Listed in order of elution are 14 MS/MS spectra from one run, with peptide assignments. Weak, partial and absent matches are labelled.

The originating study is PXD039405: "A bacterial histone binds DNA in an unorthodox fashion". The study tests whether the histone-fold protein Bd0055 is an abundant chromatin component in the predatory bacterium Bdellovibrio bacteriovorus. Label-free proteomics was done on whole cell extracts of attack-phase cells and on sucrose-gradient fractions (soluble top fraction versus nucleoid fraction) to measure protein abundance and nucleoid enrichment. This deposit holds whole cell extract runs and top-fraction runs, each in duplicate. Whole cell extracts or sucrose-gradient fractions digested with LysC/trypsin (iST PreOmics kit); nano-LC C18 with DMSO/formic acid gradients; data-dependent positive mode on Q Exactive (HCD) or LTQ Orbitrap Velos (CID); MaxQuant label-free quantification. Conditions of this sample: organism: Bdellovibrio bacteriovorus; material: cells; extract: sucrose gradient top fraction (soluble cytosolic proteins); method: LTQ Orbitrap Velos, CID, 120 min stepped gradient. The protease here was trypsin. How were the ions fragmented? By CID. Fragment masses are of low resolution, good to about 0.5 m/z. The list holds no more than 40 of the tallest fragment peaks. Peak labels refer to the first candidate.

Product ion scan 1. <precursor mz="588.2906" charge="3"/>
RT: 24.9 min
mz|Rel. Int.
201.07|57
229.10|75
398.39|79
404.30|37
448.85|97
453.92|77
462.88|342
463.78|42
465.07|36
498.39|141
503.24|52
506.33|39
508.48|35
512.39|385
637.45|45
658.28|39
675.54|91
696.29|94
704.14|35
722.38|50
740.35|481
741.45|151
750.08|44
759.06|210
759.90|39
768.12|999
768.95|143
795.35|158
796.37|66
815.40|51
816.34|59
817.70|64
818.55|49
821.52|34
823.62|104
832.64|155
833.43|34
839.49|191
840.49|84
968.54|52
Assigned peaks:
y13++	768.12
y6	740.35
b9++	512.39
b8++	462.88
y7	839.49
b7	795.35
y14++	832.64
y6 iso1	741.45
y14-H2O++	823.62
y11++	675.54
y7 iso1	840.49
b7++	398.39
b2	229.10
b7 iso1	796.37
a2	201.07
b9-H2O++	503.24
y8	968.54
y6-H2O	722.38
b11++	637.45
b6	658.28
y7-H2O	821.52
Best match: VEGKEDHEVYSGK[Carbamidomethyl]TK
Confidence: 65%
Other possibilities: VEGKEDHEVYSGKTK[Carbamidomethyl] (5%)
Localization is not certain.

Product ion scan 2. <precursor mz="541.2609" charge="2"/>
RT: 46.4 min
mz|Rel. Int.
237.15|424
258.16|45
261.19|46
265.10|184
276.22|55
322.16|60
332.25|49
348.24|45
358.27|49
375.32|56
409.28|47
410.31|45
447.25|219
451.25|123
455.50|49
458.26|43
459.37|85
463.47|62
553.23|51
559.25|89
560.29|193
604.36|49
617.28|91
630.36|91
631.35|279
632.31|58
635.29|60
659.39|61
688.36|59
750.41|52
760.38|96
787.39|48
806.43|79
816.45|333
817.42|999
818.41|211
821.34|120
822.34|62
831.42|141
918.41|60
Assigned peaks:
y8	817.42
a2	237.15
y6	631.35
y4	447.25
y8 iso1	818.41
y5	560.29
b2	265.10
b4	451.25
y7	760.38
b6-H2O	617.28
b9-NH3	918.41
b6	635.29
b3	322.16
y6 iso1	632.31
b7	750.41
y3	332.25
y8++	409.28
Best match: TYGEALN[Deamidated]NAK
Confidence: 95%
Other possibilities: nothing close

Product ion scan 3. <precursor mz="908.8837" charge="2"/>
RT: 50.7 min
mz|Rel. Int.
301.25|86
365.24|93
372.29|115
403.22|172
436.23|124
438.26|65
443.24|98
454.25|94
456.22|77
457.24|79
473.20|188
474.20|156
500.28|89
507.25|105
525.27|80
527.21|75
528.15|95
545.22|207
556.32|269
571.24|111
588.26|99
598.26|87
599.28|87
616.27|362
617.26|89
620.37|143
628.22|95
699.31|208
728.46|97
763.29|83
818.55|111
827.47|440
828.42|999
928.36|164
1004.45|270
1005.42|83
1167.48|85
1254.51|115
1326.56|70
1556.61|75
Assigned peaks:
y17++	827.47
y10	1004.45
b6-H2O	545.22
y4	473.20
b9	928.36
y9-H2O++	436.23
y12	1254.51
y17-H2O++	818.55
y12++	628.22
y11	1167.48
y10 iso1	1005.42
y4-NH3	456.22
y16	1556.61
b14-H2O	1326.56
Best match: YPSGSASYN[Deamidated]GSQGSPNDK
Confidence: 90%
Other possibilities: nothing close

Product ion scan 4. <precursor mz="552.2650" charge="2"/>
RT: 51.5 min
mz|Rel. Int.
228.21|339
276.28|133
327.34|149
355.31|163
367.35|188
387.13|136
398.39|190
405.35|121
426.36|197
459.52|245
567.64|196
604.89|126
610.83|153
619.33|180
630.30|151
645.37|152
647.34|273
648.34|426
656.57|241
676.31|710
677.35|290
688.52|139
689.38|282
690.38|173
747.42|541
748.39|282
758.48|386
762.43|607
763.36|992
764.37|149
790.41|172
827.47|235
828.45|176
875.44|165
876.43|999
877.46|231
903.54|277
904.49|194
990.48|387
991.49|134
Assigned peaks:
y7	876.43
y6	763.36
y5	648.34
y8	990.48
b2	228.21
y7 iso1	877.46
y5-H2O	630.30
y6 iso1	764.37
y8 iso1	991.49
y2	276.28
y3	405.35
Best match: LNLDQN[Deamidated]EEK
Confidence: 70%
Other possibilities: LNLDQ[Deamidated]NEEK (20%); LN[Deamidated]LDQNEEK (5%)
Localization is not certain.

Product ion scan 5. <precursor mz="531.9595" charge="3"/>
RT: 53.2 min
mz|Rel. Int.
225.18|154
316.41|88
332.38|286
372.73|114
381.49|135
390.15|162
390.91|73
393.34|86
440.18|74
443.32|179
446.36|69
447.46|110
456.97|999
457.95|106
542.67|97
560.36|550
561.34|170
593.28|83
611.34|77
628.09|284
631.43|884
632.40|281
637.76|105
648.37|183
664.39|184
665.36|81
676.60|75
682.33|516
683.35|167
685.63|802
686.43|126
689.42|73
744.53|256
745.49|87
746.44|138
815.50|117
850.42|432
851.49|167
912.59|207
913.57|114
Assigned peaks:
y8++	456.97
y5	631.43
y13++	685.63
y4	560.36
b7	682.33
b9	850.42
y2	332.38
y12++	628.09
y5 iso1	632.40
y6	744.53
y8	912.59
b7-H2O	664.39
y3-H2O	443.32
y4 iso1	561.34
b9 iso1	851.49
b7 iso1	683.35
b8++	390.15
b2	225.18
y7	815.50
y6++	372.73
y8 iso1	913.57
y5++	316.41
y6 iso1	745.49
b6-H2O	593.28
b7-H2O iso1	665.36
b6	611.34
y13-H2O++	676.60
Best match: SHDGLTAPAIAVEK[Carbamidomethyl]K
Confidence: 65%
Other possibilities: SHDGLTAPAIAVEKK[Carbamidomethyl] (5%)
Localization is not certain.

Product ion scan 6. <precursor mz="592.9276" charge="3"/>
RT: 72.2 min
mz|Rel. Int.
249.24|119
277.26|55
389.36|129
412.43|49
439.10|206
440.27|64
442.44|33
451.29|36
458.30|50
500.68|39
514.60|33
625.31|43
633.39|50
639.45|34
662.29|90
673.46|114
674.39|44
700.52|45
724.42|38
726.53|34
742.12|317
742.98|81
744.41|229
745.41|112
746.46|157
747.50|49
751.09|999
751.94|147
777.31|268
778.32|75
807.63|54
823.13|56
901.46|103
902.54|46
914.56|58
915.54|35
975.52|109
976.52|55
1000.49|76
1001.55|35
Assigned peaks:
y14++	751.09
y14-H2O++	742.12
y7	777.31
y8++	439.10
y7++	389.36
a2	249.24
b6	673.46
b8	901.46
y6	662.29
b9	1000.49
y7 iso1	778.32
b15++	823.13
b2	277.26
y15++	807.63
b8 iso1	902.54
y13++	700.52
b6 iso1	674.39
b8++	451.29
b9 iso1	1001.55
Best match: YITGHTLDVN[Deamidated]GGM[Oxidation]HMN
Confidence: 50%
Other possibilities: YITGHTLDVN[Deamidated]GGMHM[Oxidation]N (45%)
Localization is not certain.

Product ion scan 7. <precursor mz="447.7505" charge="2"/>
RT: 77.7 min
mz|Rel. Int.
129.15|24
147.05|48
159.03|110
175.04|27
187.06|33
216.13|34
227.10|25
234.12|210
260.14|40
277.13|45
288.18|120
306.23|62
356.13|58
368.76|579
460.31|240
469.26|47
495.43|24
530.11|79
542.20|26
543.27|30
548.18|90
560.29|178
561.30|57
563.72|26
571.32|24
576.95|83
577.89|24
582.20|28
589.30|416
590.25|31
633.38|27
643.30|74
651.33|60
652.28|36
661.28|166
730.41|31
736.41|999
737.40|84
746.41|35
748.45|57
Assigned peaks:
y6	736.41
y6++	368.76
y5	589.30
y4	460.31
y2	234.12
b6	661.28
b3-H2O	288.18
b2	159.03
b5	548.18
y6 iso1	737.40
b6-H2O	643.30
b3	306.23
b7	748.45
y1	147.05
y2-H2O	216.13
y5 iso1	590.25
b7-H2O	730.41
a6	633.38
y1-H2O	129.15
y5-H2O	571.32
Best match: GTFELISK
Confidence: 50%
Other possibilities: GTFEIISK (50%)
These differ only by I and L, which have the same mass.

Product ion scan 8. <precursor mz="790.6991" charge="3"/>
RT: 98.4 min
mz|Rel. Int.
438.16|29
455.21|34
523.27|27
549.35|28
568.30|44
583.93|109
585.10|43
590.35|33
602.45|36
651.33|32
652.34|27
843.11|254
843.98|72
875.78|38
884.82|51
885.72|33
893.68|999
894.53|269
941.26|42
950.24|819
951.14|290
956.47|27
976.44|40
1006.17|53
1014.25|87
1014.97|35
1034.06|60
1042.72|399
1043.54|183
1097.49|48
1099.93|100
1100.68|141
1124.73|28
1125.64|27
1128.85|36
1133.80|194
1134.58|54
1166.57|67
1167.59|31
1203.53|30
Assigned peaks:
y15++	893.68
y8 or y16++	950.24
y18++	1042.72
y14++	843.11
y19++	1099.93
y17++	1014.25
y9	1097.49
y5	651.33
y9++	549.35
Best match: NGDGQITTEDELFGNQGDK[Carbamidomethyl]FK
Confidence: 55%
Other possibilities: NGDGQITTEDELFGNQGDKFK[Carbamidomethyl] (5%); NGDGQITTEDELFGNQGD[Carbamidomethyl]KFK (5%)
Localization is not certain.

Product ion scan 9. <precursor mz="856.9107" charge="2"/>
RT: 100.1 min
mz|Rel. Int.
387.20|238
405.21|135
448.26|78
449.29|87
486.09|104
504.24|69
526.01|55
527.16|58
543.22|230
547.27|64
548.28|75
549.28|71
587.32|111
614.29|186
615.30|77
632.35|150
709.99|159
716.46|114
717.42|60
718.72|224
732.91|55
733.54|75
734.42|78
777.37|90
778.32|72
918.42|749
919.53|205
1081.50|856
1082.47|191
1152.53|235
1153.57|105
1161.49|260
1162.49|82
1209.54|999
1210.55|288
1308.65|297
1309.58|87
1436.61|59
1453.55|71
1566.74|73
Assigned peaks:
y11	1209.54
y9	1081.50
y8	918.42
y12	1308.65
y11 iso1	1210.55
b3-H2O	387.20
y10	1152.53
b5-H2O	543.22
y13++	718.72
y8 iso1	919.53
y9 iso1	1082.47
b6-H2O	614.29
y13-H2O++	709.99
b6	632.35
b3	405.21
y6	716.46
y5	587.32
y10 iso1	1153.57
b4-H2O	486.09
b7-H2O	777.37
y12 iso1	1309.58
b13	1453.55
b4	504.24
y6 iso1	717.42
Best match: EFQVGAYSDENNVIK
Confidence: 99%
Other possibilities: nothing close

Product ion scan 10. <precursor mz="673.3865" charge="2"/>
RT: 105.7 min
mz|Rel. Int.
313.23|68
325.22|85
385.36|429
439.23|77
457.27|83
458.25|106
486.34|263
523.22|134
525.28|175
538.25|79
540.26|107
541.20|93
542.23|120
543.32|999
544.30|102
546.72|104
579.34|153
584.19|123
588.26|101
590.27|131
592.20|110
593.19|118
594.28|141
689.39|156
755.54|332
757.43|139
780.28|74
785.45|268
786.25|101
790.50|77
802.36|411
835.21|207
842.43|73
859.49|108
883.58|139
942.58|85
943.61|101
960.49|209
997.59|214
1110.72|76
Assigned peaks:
y5	543.32
y3	385.36
b7	802.36
y7	755.54
b7-NH3	785.45
y4	486.34
y9	997.59
b9	960.49
y5-H2O	525.28
b6	689.39
y8	883.58
b5	590.27
b8	859.49
y5 iso1	544.30
b7-NH3 iso1	786.25
b9-H2O	942.58
y10	1110.72
b8-NH3	842.43
Best match: AYLNQVIGTPIR at M+1
Confidence: 99%
Other possibilities: nothing close

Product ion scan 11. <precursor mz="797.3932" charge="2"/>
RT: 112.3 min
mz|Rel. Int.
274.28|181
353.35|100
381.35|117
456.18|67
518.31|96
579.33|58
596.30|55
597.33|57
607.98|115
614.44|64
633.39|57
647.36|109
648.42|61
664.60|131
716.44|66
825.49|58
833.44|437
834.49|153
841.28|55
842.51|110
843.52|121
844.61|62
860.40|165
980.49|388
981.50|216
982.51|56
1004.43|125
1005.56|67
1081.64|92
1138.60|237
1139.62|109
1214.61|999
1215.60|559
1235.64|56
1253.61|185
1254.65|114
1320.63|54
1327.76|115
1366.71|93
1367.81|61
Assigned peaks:
y7	833.44
y8	980.49
y10	1138.60
y8 iso1	981.50
y11	1253.61
y2	274.28
b8	860.40
y7 iso1	834.49
b8-NH3	843.52
y11 iso1	1254.65
b8-H2O	842.51
y5	647.36
y10 iso1	1139.62
y4	518.31
y12	1366.71
y9	1081.64
b4	456.18
y6-H2O	716.44
b6	614.44
b8-NH3 iso1	844.61
y5 iso1	648.42
y12 iso1	1367.81
b6-NH3	597.33
y11-H2O	1235.64
b6-H2O	596.30
b12	1320.63
Best match: INLN[Deamidated]GTFVSEEDVR
Confidence: 98%
Other possibilities: nothing close

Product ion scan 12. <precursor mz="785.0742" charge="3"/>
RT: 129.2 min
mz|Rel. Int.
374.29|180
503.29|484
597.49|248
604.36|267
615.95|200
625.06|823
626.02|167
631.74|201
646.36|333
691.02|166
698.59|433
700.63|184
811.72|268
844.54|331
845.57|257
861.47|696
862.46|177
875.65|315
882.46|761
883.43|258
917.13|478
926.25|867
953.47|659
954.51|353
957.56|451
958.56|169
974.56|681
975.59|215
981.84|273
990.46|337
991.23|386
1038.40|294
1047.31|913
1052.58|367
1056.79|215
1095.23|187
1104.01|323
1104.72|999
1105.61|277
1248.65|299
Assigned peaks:
b19++	1047.31
b17++	926.25
y7	861.47
y8	974.56
y4	503.29
b17-H2O++	917.13
b18++	990.46
b6-H2O	646.36
b20++	1104.01
b16++	875.65
b15++	811.72
y5	604.36
b11++	597.49
y8 iso1	975.59
b20-H2O++	1095.23
y3	374.29
y7 iso1	862.46
Best match: HQSPTLPDFLGSVLEQTELNK
Confidence: 99%
Other possibilities: nothing close

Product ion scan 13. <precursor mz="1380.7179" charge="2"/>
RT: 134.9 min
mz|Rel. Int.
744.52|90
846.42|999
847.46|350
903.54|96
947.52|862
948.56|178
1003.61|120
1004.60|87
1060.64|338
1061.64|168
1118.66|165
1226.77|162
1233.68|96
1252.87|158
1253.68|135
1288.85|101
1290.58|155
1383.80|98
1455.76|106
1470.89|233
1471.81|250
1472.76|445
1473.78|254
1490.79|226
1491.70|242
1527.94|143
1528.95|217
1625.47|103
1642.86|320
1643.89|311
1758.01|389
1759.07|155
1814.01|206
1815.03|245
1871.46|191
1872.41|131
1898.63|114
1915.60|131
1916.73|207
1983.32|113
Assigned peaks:
y8	846.42
y9	947.52
b14-H2O	1472.76
y17	1758.01
y8 iso1	847.46
y10	1060.64
y16	1642.86
y16 iso1	1643.89
y14 iso1	1471.81
b17 iso1	1815.03
b14 iso1	1491.70
y14	1470.89
b14	1490.79
b17	1814.01
y9 iso1	948.56
y10 iso1	1061.64
b10	1118.66
b12	1290.58
y17 iso1	1759.07
y15	1527.94
b9	1003.61
y24++	1288.85
y13	1383.80
b11	1233.68
b7-H2O	744.52
b9 iso1	1004.60
Best match: AIAYETIQLDN[Deamidated]GSLPLLTPMSEVAGR
Confidence: 90%
Other possibilities: nothing close

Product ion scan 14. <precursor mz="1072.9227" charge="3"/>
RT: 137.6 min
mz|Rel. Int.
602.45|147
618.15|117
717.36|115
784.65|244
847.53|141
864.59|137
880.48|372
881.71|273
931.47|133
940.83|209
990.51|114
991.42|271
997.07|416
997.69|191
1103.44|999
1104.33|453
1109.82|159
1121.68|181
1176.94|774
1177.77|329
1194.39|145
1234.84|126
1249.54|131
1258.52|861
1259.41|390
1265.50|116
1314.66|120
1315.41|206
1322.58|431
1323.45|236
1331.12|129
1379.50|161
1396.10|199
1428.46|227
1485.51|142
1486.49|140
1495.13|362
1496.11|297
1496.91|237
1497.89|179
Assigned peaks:
y20++	1103.44
y22++	1258.52
y21++	1176.94
y23++	1322.58
y26+++	997.07
y8	880.48
y26++	1495.13
b25++	1428.46
y17++	940.83
y24++	1396.10
y10	1121.68
y6	602.45
b7-NH3	847.53
b7	864.59
y11	1234.84
y11++	618.15
y7	717.36
y9-H2O or b26+++	990.51
Best match: NLPTFKYFPVEGLNVFDLLKYDAAVITK at M+1
Confidence: 50%
Other possibilities: NLPTFKYFPVEGLN[Deamidated]VFDLLKYDAAVITK (45%)
A deamidated peptide is hard to tell from a heavier isotope of the unmodified one.